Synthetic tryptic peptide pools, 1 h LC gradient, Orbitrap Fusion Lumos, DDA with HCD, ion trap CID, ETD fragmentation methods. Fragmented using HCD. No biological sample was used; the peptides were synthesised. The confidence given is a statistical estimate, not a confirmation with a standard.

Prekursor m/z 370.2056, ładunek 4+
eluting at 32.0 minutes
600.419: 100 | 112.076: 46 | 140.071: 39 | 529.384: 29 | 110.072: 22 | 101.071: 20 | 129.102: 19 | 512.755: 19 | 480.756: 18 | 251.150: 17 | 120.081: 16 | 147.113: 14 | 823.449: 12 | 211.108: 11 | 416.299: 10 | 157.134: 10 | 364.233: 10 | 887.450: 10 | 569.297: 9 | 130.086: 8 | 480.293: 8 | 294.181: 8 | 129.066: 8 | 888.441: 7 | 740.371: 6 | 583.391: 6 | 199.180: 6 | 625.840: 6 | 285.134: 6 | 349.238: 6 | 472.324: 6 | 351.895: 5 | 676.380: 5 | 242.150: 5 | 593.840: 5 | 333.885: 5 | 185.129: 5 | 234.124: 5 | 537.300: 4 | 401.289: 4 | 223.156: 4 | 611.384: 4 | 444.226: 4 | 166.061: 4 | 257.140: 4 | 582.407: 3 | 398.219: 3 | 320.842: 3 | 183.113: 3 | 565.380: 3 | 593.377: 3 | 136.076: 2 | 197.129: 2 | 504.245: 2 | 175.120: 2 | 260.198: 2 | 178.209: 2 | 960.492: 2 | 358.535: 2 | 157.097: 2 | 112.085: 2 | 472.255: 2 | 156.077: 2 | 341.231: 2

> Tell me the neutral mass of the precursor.
A neutral mass of 1476.793 Da follows from (m/z − 1.00728) × 4.

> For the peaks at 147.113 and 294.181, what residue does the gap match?
The two peaks differ by 147.068; this matches phenylalanine (F), residue mass 147.068.

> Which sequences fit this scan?
  VGALLHFGNM(ox)KFK	0.99

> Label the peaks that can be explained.
immonium H 110.072, immonium F 120.081, a2 129.102, y1-NH3 130.086, y1 147.113, b2 157.097, internal GAL 242.150, y2 294.181, internal LLH 364.233, internal LHF 398.219, y7++ 444.226, y8-CH4SO++ 480.756, y8-NH3++ 504.245, y8++ 512.755, y10-CH4SO++ 593.840, y10++ 625.840, y6-CH4SO 676.380, y6 740.371, y7-CH4SO 823.449, y7 887.450, y7 isotope 888.441, y8-CH4SO 960.492

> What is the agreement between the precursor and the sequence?
Using the theoretical m/z of 370.2051, one obtains an error of +1.5 ppm.

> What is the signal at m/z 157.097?
The peak at m/z 157.097 is the ion b2, which here means the first 2 residues (VG), charge 1+.

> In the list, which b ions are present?
b2.